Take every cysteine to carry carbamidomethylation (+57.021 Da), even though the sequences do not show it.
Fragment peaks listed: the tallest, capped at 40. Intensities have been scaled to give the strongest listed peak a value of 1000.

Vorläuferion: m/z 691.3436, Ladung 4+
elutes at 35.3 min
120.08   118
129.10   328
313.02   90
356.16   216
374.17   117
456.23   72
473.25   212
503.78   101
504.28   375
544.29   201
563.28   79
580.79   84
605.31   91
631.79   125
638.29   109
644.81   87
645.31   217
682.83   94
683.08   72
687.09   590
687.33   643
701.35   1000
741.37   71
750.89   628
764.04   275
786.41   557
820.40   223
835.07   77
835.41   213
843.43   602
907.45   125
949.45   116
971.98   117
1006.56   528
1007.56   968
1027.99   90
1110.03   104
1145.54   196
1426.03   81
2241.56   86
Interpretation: KMNVAFEEQNAVLQRHTQSMSSAR (prob. 99%)
Mods: none
Calculated mass: 2761.3388 Da
Explained intensity: 64%
Bonds covered: 12 of 23
Protein match: SWI/SNF-related matrix-associated actin-dependent regulator of chromatin subfamily E member 1-related (HMG20B, Q9P0W2)
Protein positions: 208-231
Taxon: Homo sapiens
Ion assignments: 638.29 [y6], 580.79 [y10 2+], 644.81 [y11 2+], 701.35 [y12 2+], 750.89 [y13 2+], 786.41 [y14 2+], 843.43 [y15 2+], 907.45 [y16 2+], 605.31 [y16 3+], 971.98 [y17 2+], 1110.03 [y19 2+], 1145.54 [y20 2+], 764.04 [y20 3+], 835.07 [y22 3+], 473.25 [b4], 544.29 [b5], 820.40 [b7], 949.45 [b8], 631.79 [b11 2+], 1027.99 [y18-NH3 2+], 456.23 [b4-NH3], 687.09 [precursor-NH3 4+], 120.08 [F immonium], 687.33 [precursor-NH3 4+ isotope]

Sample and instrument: The sample comes from Homo sapiens. Cleavage enzyme: trypsin. The method of fragmentation was HCD.